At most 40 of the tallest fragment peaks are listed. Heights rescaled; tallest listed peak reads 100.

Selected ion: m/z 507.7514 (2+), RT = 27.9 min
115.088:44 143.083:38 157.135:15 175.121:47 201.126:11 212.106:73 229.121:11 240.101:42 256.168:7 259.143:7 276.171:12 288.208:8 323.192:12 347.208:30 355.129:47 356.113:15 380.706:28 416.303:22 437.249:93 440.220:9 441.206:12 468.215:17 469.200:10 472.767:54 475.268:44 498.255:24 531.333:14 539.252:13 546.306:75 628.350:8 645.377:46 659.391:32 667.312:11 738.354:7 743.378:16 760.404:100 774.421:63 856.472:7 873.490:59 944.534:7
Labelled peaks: y1 +R (175.121) | y2 +T (276.171) | y3 +A (347.208) | y4 +Q (475.268) | y5 +A (546.306) | y6 +L (659.391) | y7 +D (774.421) | b3 +[Gln->pyro-Glu]-QED (356.113) | b4 +L (469.200) | y2-17 (259.143) | a4 (441.206)
Matches:
1. [Gln->pyro-Glu]-QEDLAQATR (99%)
Mods: cyclisation to pyroglutamate on the N-terminus | Chemical formula: C41H67N13O17 | Precursor error: +10.3 ppm | Bond coverage: 7 of 8 | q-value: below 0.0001 | Order taken from the database: Q1-E2

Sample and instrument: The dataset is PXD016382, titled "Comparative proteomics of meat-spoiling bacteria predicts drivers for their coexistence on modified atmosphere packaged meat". Digestion enzyme: trypsin. Setup: Q Exactive HF-X, HCD.